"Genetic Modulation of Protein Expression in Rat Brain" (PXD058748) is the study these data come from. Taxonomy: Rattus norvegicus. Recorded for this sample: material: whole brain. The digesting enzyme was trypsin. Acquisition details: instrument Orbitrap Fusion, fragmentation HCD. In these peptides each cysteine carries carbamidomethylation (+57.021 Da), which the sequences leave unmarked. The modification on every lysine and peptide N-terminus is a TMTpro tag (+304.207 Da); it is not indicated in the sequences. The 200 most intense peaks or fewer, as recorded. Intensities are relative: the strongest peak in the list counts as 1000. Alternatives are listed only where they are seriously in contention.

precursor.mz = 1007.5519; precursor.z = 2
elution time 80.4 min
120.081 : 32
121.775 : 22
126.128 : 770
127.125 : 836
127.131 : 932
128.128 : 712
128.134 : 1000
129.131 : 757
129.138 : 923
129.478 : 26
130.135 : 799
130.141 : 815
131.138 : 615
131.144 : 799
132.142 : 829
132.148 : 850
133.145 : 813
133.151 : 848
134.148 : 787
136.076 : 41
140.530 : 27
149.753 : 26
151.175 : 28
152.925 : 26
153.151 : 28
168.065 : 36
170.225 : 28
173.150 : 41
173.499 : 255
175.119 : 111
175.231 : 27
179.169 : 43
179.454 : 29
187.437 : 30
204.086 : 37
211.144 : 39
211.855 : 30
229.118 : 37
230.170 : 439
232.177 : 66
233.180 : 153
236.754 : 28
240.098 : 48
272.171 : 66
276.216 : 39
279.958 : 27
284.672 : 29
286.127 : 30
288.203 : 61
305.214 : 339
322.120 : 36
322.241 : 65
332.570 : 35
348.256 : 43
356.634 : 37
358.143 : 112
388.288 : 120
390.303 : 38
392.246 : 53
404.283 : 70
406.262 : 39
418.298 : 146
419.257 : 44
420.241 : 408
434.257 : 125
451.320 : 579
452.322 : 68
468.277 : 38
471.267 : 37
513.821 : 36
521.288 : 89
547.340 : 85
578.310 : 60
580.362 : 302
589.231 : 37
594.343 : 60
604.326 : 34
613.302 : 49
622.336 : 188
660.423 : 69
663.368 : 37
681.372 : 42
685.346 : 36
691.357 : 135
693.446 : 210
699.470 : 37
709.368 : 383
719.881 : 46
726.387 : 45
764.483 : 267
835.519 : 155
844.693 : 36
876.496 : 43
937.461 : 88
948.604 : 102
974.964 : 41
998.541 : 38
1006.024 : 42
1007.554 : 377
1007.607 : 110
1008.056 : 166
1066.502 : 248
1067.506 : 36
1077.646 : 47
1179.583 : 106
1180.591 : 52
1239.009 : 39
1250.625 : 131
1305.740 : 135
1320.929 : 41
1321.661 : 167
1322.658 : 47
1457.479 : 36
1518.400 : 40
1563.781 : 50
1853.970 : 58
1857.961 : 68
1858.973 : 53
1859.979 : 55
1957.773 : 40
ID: DTTSPMELAALEK
Confidence: 99%
Modifications: only the fixed ones; Formula: C75[13C]14H150N16[15N]4O29S; Share of listed intensity explained: 82%; Source protein: Phosphofurin acidic cluster sorting protein 1 (Pacs1, O88588); Location: 425-437; Neutral mass: 2013.089 Da; Order not fixed by the main ion series: P5-M6
What each peak is: reporter at 128.134 | reporter at 127.131 | reporter at 129.138 | reporter at 132.148 | reporter at 133.151 | reporter at 127.125 | reporter at 132.142 | reporter at 130.141 | reporter at 133.145 | reporter at 130.135 | reporter at 131.144 | reporter at 134.148 | reporter at 126.128 | reporter at 129.131 | reporter at 128.128 | reporter at 131.138 | y1 at 451.320 | b1 at 420.241 | b4 at 709.368 | precursor²⁺ at 1007.554 | intact tag at 305.214 | y2 at 580.362 | y4 at 764.483 | b7 at 1066.502 | y3 at 693.446 | b3 at 622.336 | b10 at 1321.661 | precursor²⁺ M+1 at 1008.056 | y5 at 835.519 | y9 at 1305.740 | b4-H2O at 691.357 | b9 at 1250.625 | int. PME at 358.143 | b8 at 1179.583 | y6 at 948.604 | b2 at 521.288 | b6 at 937.461 | y1 M+1 at 452.322 | a3 at 594.343 | a1 at 392.246 | b8 M+1 at 1180.591 | b12 at 1563.781 | int. PMELAA at 613.302 | b10 M+1 at 1322.658 | y7 at 1077.646 | a4 at 681.372 | precursor-H2O²⁺ at 998.541 | b7 M+1 at 1067.506 | b3-H2O at 604.326